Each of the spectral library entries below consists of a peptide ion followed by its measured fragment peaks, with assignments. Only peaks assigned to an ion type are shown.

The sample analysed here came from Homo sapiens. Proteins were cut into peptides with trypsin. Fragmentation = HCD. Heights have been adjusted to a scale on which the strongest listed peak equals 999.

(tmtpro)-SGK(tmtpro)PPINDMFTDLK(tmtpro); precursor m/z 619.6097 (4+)
120.081 753 F immonium
441.290 929 b_3++
451.320 999 y_1+
537.265 206 internal PPIND
564.405 268 y_2+
594.884 367 b_6++
679.434 266 y_3+
709.418 853 b_8++
774.943 340 b_9++
Estimated confidence: high

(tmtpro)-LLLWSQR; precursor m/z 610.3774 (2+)
112.087 107 R-NH3 immonium
158.092 186 y_1-NH3+
159.091 614 W immonium
175.119 999 y_1+
286.151 194 y_2-NH3+
303.177 127 y_2+
305.215 271 whole tag
373.183 218 y_3-NH3+
390.210 145 y_3+
390.305 206 a_1+
418.299 519 b_1+
531.382 547 b_2+
559.261 104 y_4-NH3+
576.287 130 y_4+
644.468 740 b_3+
672.342 130 y_5-NH3+
689.375 118 y_5+
802.455 264 y_6+
802.547 105 a_4+
830.544 94 b_4+
Estimated confidence: high

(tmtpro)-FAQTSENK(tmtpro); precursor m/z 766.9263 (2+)
305.215 898 whole tag
424.289 388 a_1+
451.320 999 y_1+
452.284 800 b_1+
523.321 688 b_2+
565.361 547 y_2+
623.380 131 a_3+
651.376 638 b_3+
694.406 198 y_3+
752.426 270 b_4+
757.924 114 precursor-H2O++
758.421 122 precursor-NH3++
781.437 465 y_4+
839.461 240 b_5+
882.484 282 y_5+
968.496 250 b_6+
993.512 144 y_6-NH3+
1010.550 138 y_6+
1081.574 385 y_7+
Estimated confidence: fairly high